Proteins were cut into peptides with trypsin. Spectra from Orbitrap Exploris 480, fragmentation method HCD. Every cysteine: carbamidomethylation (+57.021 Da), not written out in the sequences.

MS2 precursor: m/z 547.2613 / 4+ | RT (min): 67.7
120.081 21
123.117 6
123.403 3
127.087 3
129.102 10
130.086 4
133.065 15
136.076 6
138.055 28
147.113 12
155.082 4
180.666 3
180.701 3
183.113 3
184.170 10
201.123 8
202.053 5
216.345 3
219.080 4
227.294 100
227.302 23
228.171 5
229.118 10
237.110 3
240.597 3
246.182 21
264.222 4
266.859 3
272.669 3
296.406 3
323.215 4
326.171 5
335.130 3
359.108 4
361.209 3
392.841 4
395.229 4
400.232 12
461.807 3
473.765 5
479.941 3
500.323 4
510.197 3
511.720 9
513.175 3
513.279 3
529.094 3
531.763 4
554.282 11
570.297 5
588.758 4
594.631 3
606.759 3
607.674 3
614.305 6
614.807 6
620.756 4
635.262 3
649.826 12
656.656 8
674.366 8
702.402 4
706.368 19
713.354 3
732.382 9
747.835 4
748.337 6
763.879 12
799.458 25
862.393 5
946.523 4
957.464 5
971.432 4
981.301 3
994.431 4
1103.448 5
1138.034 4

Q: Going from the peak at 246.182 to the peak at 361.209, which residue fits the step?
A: The separation is 115.027, consistent with aspartate (D) at residue mass 115.027.

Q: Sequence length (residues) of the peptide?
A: Number of residues: 19.

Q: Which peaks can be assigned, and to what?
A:
mz,ion
147.113,y1
246.182,y2
361.209,y3
702.402,y6
799.458,y7
400.232,y7(2+)
946.523,y8
473.765,y8(2+)
594.631,y15(3+)
656.656,y17(3+)
219.080,b2
1103.448,b10
620.756,b11(2+)
129.102,y1-H2O
130.086,y1-NH3
228.171,y2-H2O
155.082,b2-CH4SO
326.171,internal-PLD
554.282,internal-PLDLD
120.081,imm(F)

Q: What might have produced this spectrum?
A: AM(ox)ADADHFDIHFPLDLDVK, probability 99%